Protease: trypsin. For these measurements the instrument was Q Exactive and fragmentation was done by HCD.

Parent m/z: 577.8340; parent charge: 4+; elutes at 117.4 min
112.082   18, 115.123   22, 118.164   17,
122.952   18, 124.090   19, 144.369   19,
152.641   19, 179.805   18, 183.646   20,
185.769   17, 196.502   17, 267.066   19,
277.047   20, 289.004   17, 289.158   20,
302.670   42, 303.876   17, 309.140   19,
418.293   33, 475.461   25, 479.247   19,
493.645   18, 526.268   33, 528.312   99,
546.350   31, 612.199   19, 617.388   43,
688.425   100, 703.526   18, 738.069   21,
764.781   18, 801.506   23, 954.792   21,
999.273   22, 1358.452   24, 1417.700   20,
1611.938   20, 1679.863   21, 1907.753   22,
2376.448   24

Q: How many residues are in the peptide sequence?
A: 15 residues long.

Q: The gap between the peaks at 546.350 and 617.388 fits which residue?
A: Peak-to-peak difference 71.038; matches alanine (A), residue mass 71.037.

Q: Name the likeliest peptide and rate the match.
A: (tmtpro)-IQAAIIQIPK(tmtpro)PAS(ph)NR [99%]

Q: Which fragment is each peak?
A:
289.158 y2
418.293 b1
526.268 y5-H3PO4
528.312 y7-H3PO4^2+
546.350 b2
617.388 b3
688.425 b4
801.506 b5

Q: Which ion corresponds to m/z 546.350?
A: It is b2 at m/z 546.350: the first 2 residues (IQ), charge 1+.